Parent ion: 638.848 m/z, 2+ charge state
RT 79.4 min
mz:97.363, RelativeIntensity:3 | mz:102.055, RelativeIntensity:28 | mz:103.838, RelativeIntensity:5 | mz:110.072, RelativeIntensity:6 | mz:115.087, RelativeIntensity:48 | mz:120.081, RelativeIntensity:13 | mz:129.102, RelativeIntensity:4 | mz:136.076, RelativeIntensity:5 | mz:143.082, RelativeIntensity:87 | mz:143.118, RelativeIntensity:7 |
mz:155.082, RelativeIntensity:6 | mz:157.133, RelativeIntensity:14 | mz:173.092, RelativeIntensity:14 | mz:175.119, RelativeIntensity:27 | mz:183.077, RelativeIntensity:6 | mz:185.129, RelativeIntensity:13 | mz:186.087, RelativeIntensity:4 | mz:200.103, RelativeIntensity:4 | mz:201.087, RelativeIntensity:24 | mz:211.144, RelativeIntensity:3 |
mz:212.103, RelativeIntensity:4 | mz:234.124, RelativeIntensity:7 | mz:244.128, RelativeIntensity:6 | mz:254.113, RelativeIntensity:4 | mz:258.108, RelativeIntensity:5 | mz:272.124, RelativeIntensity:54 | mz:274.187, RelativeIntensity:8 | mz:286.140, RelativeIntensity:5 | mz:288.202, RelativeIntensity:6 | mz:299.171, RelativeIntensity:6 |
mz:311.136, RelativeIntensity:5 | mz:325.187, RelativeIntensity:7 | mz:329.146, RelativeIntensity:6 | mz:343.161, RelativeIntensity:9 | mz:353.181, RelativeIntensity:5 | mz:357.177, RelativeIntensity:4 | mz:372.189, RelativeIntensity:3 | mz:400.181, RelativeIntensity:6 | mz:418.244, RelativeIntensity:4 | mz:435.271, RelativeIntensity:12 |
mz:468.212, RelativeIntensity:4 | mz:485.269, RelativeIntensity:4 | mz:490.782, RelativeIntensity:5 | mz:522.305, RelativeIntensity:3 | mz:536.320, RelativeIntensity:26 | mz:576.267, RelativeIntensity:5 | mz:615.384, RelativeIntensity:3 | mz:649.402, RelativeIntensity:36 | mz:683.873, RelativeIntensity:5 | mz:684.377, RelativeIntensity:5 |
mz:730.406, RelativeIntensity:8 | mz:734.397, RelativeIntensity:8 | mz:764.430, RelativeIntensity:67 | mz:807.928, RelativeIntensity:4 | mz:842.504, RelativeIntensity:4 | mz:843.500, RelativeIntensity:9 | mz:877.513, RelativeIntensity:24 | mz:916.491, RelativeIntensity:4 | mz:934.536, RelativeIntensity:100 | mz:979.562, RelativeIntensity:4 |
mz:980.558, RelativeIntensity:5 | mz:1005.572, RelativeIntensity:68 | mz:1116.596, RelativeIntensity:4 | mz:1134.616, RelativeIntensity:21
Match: AAEAGLDLTFLR
Probability correct: 0.99
Modifications: none; Chemical formula: C57H93N15O18; Calculated monoisotopic mass: 1275.6823 Da; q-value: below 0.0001; Residues the ladder does not order: none
Ion assignments: 102.055: Imm-E, 115.087: a2+, 120.081: Imm-F, 143.082: b2+, 173.092: int AE-CO, 175.119: y1+, 183.077: int AE-H2O, 201.087: int AE, 244.128: a3+, 254.113: b3-H2O+, 258.108: int EAG, 272.124: b3+, 286.140: int GLD, 288.202: y2+, 329.146: int AEAG, 343.161: b4+, 357.177: int AGLD, 372.189: a5+, 400.181: b5+, 418.244: y3-NH3+, 435.271: y3+, 536.320: y4+, 649.402: y5+, 764.430: y6+, 877.513: y7+, 934.536: y8+, 1005.572: y9+, 1116.596: y10-H2O+, 1134.616: y10+

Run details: The sample was prepared from Paracoccus denitrificans SD1. Sample conditions: material: cells. The protease here was trypsin. The measurements used Orbitrap Exploris 480 as the mass spectrometer and HCD for fragmentation.